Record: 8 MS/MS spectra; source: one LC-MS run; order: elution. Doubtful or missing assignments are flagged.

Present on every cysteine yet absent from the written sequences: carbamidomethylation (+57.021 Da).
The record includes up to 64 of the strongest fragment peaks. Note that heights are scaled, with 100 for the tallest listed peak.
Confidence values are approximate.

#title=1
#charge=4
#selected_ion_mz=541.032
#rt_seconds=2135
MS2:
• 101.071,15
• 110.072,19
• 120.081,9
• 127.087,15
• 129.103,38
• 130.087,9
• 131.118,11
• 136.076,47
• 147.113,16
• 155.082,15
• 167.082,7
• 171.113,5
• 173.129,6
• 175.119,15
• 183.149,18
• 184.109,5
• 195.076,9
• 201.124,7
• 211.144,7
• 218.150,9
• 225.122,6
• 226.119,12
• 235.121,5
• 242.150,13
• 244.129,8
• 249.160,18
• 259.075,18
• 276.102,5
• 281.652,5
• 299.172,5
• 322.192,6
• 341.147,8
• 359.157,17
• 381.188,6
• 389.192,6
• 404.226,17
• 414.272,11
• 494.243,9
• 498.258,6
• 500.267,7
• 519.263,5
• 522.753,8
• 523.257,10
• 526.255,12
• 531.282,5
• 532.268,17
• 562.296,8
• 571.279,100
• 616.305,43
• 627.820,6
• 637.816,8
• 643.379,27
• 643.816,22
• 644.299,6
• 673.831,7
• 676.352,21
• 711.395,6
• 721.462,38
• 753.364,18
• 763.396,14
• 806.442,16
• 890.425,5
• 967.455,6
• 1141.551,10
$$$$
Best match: LQGPPSQTPLPGPHHPDQTR via the M+1 peak [near certain]
Peak assignments: y1 at 175.119, y3 at 404.226, y5 at 616.305, y6 at 753.364, y7 at 890.425, y8^2 at 494.243, y9^2 at 522.753, y10 at 1141.551, y10^2 at 571.279, y10^3 at 381.188, y11^2 at 627.820, y12^2 at 676.352, b2 at 242.150, b3 at 299.172, b2-NH3 at 225.122, b6-H2O at 562.296, int PDQ at 341.147, int PGPH at 389.192, int PGPHH at 526.255, Q immonium at 101.071, H immonium at 110.072, y9^2 M+1 at 523.257

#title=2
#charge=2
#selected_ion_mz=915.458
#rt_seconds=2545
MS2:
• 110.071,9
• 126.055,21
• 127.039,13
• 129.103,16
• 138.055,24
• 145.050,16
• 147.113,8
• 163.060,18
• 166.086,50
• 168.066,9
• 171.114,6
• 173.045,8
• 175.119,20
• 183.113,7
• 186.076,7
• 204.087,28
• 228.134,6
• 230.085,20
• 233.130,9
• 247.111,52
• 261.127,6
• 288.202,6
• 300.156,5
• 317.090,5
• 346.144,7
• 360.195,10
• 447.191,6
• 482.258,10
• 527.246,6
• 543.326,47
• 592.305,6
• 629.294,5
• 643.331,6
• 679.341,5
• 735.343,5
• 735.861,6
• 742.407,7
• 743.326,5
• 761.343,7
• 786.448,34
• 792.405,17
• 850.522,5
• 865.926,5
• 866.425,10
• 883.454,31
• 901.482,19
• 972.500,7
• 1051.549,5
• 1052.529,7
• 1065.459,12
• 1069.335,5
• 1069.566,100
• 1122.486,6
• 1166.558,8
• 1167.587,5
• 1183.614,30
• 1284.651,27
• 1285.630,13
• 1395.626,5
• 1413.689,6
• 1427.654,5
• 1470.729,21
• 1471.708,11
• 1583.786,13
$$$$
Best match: VM[Oxidation]LGETNPADS[Formyl]KPGTIR [very likely]
Peak assignments: y1 at 175.119, y2 at 288.202, y5 at 543.326, y7 at 786.448, y8 at 901.482, y9 at 972.500, y10 at 1069.566, y11 at 1183.614, y11^2 at 592.305, y12 at 1284.651, y13 at 1413.689, y14 at 1470.729, y14^2 at 735.861, y15 at 1583.786, y15^2 at 792.405, y16^2 at 865.926, b2 at 247.111, b3 at 360.195, b7 at 761.343, y8-H2O at 883.454, y10-H2O at 1051.549, y10-NH3 at 1052.529, b2-CH4SO at 183.113, b5-CH4SO at 482.258, b6-H2O at 629.294, int LG at 171.114, int M[Oxidation]L-CO at 233.130, int M[Oxidation]L at 261.127, int LGE at 300.156, int M[Oxidation]LGE at 447.191, int PADS[Formyl]K at 527.246, y16^2 M+1 at 866.425

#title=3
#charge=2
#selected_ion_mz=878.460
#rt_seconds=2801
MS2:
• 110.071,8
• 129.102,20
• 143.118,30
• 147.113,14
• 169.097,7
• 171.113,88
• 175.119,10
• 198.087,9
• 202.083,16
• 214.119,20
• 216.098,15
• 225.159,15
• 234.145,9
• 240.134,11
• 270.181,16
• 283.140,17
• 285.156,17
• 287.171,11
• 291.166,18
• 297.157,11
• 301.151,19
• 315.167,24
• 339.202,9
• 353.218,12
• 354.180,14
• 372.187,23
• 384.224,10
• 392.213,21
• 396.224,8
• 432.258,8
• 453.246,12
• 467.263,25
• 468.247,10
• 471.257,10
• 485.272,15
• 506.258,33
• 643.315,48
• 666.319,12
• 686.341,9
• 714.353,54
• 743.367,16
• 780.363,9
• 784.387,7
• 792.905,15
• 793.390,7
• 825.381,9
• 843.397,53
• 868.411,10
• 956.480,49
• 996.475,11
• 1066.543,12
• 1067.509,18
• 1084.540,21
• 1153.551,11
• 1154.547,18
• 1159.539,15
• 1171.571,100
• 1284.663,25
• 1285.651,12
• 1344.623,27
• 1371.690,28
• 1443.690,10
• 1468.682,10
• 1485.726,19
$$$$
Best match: VAVNSLSQLEAHNTGSK via the M+1 peak [near certain]
Peak assignments: y1 at 147.113, y2 at 234.145, y3 at 291.166, y4 at 392.213, y5 at 506.258, y6 at 643.315, y7 at 714.353, y8 at 843.397, y9 at 956.480, y10 at 1084.540, y11 at 1171.571, y12 at 1284.663, y13 at 1371.690, y13^2 at 686.341, y14 at 1485.726, y14^2 at 743.367, y15^2 at 792.905, b2 at 171.113, b3 at 270.181, b4 at 384.224, b5 at 471.257, y1-H2O at 129.102, y8-H2O at 825.381, y10-NH3 at 1067.509, y11-H2O at 1153.551, y11-NH3 at 1154.547, y15-NH3^2 at 784.387, b5-H2O at 453.246, a2 at 143.118, int SQ-H2O at 198.087, int NS at 202.083, int VN at 214.119, int SQ at 216.098, int VNS-H2O at 283.140, int AVN at 285.156, int NSL-H2O at 297.157, int VNS at 301.151, int NSL at 315.167, int AVNS at 372.187, H immonium at 110.071

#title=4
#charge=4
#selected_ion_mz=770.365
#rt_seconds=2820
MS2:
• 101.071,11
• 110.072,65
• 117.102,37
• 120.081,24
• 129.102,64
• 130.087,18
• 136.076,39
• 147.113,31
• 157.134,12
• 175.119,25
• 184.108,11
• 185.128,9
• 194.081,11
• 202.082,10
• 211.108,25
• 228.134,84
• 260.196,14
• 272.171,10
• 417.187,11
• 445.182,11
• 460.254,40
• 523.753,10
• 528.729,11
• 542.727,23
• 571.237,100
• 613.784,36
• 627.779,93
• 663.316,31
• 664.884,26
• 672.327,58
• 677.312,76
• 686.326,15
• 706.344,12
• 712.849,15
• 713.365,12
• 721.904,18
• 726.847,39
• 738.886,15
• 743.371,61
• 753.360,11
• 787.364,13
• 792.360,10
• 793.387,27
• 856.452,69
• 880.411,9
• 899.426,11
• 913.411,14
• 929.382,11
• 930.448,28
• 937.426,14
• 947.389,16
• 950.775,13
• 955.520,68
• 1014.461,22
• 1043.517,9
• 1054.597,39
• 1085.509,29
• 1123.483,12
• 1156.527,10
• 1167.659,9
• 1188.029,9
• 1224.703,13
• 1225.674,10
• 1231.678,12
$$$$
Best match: VQIDTFKENENGEYTEHLHSASCQIK via the M+1 peak [toss-up]; or VQIDTFKQN[Deamidated]ENGEYTEHLHSASCQIK via the M+1 peak [long shot]; or VQIDTFKQNEN[Deamidated]GEYTEHLHSASCQIK via the M+1 peak [long shot]; or VQIDTFKQ[Deamidated]NENGEYTEHLHSASCQIK via the M+1 peak [long shot]
Peak assignments, assuming the first: y1 at 147.113, y2 at 260.196, y6 at 706.344, y7 at 793.387, y8 at 930.448, y9 at 1043.517, y13^2 at 787.364, y15^2 at 880.411, y16^2 at 937.426, y19^2 at 1123.483, y24^3 at 950.775, b2 at 228.134, y1-H2O at 129.102, y1-NH3 at 130.087, y8-NH3 at 913.411, b2-NH3 at 211.108, Q immonium at 101.071, H immonium at 110.072, F immonium at 120.081, Y immonium at 136.076

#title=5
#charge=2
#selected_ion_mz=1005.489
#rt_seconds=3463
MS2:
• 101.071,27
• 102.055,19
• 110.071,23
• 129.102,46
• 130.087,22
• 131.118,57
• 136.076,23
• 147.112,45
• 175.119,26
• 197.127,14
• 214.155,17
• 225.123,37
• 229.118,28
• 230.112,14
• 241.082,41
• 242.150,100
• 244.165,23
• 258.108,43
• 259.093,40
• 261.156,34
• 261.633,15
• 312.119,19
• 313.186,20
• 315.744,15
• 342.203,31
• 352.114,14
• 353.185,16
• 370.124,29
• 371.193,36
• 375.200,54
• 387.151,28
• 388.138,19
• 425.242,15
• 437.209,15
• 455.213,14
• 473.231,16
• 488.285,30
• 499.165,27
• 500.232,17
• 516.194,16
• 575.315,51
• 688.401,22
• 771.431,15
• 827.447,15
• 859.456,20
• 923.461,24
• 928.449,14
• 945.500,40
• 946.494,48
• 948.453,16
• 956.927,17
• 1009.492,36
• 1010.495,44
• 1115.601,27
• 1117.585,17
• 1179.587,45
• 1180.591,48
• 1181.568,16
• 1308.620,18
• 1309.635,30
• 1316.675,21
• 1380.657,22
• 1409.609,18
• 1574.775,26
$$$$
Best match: IQEEEAEGISSM[Oxidation]LSLNNK via the M+2 peak [near certain]
Peak assignments: y1 at 147.112, y2 at 261.156, y3 at 375.200, y4 at 488.285, y5 at 575.315, y6 at 688.401, y9 at 1009.492, y11 at 1179.587, b2 at 242.150, b3 at 371.193, b4 at 500.232, y1-H2O at 129.102, y1-NH3 at 130.087, y7-CH4SO at 771.431, y9-CH4SO at 945.500, y11-CH4SO at 1115.601, b2-NH3 at 225.123, b3-H2O at 353.185, a2 at 214.155, int AEG at 258.108, int EEE-H2O at 370.124, int QEE at 387.151, int EEE at 388.138, int QEEE at 516.194, Q immonium at 101.071, E immonium at 102.055, y9 M+1 at 1010.495, y11 M+1 at 1180.591

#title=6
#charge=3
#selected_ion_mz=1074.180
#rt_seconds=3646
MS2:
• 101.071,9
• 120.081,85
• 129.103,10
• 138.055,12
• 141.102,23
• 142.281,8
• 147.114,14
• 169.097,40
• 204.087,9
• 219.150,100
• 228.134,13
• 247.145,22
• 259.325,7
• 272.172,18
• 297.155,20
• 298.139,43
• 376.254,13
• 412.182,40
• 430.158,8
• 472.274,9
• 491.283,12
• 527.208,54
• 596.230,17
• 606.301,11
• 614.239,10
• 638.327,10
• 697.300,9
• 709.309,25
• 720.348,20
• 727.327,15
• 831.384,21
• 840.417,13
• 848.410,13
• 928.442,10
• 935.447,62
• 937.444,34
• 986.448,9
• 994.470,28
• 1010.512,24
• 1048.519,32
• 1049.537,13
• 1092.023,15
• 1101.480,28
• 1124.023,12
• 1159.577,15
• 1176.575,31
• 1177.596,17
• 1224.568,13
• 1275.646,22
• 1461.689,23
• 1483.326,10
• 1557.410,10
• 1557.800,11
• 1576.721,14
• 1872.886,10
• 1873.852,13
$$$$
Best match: FVPAENDSILM[Oxidation]NPAQDGEVQLSQNDDKTK via the M+1 peak [very likely]
Peak assignments: y1 at 147.114, y3 at 376.254, y4 at 491.283, y5 at 606.301, y6 at 720.348, y7 at 848.410, y8 at 935.447, y9 at 1048.519, y10 at 1176.575, y11 at 1275.646, y11^2 at 638.327, y13 at 1461.689, y14 at 1576.721, y17 at 1872.886, y20^2 at 1124.023, b2 at 247.145, y1-H2O at 129.103, y7-NH3 at 831.384, y10-NH3 at 1159.577, y17-NH3^2 at 928.442, y20-CH4SO^2 at 1092.023, a2 at 219.150, int PA-CO at 141.102, int PA at 169.097, int VQ at 228.134, int PAQ at 297.155, int PAE at 298.139, int PAEN at 412.182, int AEND at 430.158, int PAEND at 527.208, int PAENDS at 614.239, Q immonium at 101.071, F immonium at 120.081

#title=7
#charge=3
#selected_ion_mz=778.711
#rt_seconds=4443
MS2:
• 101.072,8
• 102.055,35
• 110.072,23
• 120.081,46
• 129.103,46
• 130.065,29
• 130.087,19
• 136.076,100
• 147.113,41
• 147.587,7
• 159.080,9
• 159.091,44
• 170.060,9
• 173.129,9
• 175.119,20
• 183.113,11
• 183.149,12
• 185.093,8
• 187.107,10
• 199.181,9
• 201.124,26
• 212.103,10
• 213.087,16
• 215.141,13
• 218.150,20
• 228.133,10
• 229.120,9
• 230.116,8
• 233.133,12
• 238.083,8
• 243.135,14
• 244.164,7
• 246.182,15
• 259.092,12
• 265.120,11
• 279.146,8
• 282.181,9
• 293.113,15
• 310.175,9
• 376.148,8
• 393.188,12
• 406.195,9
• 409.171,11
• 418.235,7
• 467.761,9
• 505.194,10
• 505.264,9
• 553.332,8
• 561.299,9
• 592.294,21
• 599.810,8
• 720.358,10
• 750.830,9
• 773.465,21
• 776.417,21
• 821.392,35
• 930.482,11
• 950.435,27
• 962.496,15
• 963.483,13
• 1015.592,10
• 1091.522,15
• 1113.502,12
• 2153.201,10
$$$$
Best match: KELYELWEEYETQSSAEAK via the M+1 peak [very likely]
Peak assignments: y1 at 147.113, y2 at 218.150, y4 at 418.235, y5 at 505.264, y6 at 592.294, y7 at 720.358, y8 at 821.392, y9 at 950.435, y10 at 1113.502, b6 at 776.417, b7 at 962.496, b8 at 1091.522, y1-H2O at 129.103, y1-NH3 at 130.087, y2-NH3 at 201.124, int ELY at 406.195, Q immonium at 101.072, E immonium at 102.055, Y immonium at 136.076, W immonium at 159.091

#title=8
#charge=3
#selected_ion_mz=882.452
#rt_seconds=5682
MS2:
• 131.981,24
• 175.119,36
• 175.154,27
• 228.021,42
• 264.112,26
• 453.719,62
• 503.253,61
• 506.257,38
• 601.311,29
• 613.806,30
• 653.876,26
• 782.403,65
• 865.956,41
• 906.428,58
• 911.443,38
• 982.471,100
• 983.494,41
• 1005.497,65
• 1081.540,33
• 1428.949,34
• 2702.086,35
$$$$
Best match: HSPESPSIAVVESELVAEYITTER via the M+2 peak [very likely]
Peak assignments: y1 at 175.119, y4 at 506.257, y6 at 782.403, y7 at 911.443, y9 at 1081.540, b9 at 906.428, b9^2 at 453.719, b10 at 1005.497, b10^2 at 503.253

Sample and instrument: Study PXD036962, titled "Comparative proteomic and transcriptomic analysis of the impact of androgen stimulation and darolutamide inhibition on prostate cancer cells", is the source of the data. Species: Homo sapiens. Experimental condition: strain: VCaP; material: prostate cancer cell line. The enzyme used for digestion was trypsin. The instrument was Q Exactive Plus, and the fragmentation method was HCD.